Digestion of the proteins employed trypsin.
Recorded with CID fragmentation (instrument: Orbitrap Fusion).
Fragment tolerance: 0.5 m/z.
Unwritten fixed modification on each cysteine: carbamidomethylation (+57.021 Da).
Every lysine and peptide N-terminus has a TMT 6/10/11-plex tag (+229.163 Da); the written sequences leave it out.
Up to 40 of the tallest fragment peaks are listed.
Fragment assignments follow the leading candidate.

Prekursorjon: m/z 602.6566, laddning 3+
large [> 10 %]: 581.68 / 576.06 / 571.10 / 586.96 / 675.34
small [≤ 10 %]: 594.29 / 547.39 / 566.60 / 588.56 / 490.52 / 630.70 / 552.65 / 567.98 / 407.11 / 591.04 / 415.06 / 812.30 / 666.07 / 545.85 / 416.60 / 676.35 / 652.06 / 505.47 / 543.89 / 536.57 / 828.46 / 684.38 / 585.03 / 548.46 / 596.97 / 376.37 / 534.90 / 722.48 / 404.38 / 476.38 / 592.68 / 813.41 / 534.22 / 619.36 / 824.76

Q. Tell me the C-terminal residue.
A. Arginine, written R.

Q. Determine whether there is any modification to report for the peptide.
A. Yes, the following: oxidation on M5.

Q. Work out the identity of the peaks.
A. y4 at 476.38, y5 +A at 547.39, y7 +HQ at 812.30, b4 at 684.38, y6 or y11²⁺ at 675.34, y5 13C at 548.46

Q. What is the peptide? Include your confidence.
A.
- NLLNM(+15.99)YHQALSTR | 0.99

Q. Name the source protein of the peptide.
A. Exocyst complex component 3 (EXOC3, O60645), residues 310 to 322.